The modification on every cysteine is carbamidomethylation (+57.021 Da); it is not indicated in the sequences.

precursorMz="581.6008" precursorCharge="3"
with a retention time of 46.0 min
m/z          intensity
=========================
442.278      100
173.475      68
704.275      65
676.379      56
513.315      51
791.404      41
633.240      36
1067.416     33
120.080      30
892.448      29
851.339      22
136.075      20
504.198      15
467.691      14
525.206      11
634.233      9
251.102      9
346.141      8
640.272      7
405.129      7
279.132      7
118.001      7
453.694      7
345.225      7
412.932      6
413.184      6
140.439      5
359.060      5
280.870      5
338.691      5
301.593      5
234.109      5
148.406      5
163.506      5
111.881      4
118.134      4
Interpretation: PM(ox)CVEAFTDYAPLGR [99%]
Modified residues: oxidation on M2; Calculated monoisotopic mass: 1741.7804 Da; Matched intensity: 73%; Order not shown by the fragments: P1-C3, L13-R15
Annotated peaks:
mz,ion
442.278,y4
704.275,b6
676.379,y6
513.315,y5
791.404,y7
633.240,b5
1067.416,b9
120.080,immonium F
892.448,y8
851.339,b7
136.075,immonium Y
504.198,b4
640.272,b6-CH4SO
405.129,b3
345.225,y3
338.691,y6^2

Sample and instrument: Taxon: Schizosaccharomyces japonicus. Protein digestion was performed with trypsin. Fragmentation: HCD; instrument: Orbitrap Fusion.